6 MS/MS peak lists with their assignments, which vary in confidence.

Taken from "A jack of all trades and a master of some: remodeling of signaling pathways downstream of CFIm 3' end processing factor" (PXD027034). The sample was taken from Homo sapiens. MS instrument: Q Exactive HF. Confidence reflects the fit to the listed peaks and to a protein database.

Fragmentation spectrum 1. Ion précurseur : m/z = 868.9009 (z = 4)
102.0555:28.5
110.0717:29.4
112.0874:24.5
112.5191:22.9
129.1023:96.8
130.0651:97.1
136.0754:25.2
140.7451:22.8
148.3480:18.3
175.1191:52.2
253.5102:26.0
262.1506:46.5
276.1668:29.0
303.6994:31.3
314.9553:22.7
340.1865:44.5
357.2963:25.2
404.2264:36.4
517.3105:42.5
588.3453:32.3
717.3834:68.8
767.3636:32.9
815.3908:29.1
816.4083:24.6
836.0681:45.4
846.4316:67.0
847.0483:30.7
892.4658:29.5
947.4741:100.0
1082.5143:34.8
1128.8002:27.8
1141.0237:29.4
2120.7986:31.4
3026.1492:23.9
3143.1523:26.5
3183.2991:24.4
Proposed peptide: no peptide assigned

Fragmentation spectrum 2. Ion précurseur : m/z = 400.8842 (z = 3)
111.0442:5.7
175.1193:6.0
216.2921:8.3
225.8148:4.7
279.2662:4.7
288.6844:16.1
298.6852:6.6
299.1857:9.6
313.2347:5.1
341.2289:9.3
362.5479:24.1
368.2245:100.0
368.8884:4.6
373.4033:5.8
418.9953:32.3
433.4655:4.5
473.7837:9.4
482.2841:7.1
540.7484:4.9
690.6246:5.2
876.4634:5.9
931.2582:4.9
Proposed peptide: not identified

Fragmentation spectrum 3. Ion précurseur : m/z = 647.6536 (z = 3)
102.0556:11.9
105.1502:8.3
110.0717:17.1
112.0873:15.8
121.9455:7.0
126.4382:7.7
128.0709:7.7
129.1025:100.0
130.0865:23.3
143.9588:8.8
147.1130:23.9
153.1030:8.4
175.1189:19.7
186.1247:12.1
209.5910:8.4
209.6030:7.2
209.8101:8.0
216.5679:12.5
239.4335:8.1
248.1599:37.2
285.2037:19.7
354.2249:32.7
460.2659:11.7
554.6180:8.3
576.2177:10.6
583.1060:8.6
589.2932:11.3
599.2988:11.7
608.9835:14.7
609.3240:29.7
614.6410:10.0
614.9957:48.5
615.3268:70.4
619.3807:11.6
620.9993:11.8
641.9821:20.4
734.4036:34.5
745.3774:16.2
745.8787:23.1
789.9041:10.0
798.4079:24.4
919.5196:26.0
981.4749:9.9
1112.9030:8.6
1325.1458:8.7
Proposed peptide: no reliable match

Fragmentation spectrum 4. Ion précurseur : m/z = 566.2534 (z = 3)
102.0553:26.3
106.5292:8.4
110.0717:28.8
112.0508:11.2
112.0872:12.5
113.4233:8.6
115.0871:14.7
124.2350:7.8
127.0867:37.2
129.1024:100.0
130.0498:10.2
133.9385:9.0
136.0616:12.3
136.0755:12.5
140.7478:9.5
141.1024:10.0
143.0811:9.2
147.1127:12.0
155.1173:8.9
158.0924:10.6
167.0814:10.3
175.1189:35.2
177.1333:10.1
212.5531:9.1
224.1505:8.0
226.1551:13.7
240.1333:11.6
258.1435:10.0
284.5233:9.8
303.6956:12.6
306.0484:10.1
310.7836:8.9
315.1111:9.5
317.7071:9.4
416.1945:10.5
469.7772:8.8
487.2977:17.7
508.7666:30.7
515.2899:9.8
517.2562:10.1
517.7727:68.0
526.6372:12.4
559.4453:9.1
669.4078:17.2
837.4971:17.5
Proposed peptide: not identified

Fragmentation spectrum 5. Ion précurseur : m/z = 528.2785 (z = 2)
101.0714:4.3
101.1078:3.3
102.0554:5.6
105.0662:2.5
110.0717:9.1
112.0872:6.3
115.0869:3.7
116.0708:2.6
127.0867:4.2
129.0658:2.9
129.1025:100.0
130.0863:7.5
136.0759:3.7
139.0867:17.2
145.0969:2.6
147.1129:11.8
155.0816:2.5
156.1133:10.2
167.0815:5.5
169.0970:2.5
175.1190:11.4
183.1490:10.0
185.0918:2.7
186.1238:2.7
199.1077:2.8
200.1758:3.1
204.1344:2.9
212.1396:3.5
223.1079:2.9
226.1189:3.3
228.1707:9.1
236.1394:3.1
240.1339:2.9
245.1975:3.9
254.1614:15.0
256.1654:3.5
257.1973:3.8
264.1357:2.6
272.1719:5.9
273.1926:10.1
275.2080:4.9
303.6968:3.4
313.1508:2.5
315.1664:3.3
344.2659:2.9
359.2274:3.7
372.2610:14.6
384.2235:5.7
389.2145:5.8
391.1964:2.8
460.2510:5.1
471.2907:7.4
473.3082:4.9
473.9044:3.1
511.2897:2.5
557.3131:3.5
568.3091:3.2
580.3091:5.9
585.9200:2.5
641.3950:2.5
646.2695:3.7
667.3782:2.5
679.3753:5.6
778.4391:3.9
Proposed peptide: unknown

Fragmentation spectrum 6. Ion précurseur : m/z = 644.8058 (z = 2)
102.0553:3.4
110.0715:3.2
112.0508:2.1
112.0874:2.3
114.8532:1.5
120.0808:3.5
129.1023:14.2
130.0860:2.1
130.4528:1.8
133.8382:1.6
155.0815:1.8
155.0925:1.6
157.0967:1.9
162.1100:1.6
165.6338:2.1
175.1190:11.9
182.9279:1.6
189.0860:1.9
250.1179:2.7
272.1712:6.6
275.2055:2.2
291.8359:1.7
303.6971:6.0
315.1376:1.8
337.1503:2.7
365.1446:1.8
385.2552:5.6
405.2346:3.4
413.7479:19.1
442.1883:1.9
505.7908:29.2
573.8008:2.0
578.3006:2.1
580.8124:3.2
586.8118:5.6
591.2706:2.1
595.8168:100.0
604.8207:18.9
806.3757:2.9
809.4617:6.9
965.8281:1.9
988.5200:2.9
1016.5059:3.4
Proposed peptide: unknown